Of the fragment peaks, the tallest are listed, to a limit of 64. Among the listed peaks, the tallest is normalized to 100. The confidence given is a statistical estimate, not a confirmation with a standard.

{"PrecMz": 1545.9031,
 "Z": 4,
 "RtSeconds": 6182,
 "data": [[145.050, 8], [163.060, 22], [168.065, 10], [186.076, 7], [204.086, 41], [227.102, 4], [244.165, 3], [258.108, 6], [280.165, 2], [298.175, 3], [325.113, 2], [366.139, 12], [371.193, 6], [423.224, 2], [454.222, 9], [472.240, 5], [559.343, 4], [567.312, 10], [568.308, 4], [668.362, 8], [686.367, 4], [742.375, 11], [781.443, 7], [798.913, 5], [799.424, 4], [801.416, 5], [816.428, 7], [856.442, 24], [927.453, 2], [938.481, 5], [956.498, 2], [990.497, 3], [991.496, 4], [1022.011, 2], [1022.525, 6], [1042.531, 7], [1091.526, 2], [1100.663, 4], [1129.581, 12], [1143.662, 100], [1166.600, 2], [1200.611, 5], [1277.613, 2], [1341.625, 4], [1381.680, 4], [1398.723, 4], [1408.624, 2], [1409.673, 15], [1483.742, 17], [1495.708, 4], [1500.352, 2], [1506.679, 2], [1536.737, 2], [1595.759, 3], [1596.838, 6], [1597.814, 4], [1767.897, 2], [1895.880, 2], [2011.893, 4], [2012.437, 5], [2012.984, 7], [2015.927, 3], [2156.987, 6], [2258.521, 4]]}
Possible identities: unknown
Precursor neutral mass: 6179.583 Da

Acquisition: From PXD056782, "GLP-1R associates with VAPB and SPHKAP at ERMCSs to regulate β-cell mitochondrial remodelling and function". Derived from Rattus norvegicus. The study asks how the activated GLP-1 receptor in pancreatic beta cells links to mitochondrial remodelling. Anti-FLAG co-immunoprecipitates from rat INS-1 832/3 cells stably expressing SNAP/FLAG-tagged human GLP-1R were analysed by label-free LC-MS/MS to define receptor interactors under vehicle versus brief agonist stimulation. Protein digestion was performed with trypsin. Acquisition details: instrument Q Exactive, fragmentation HCD.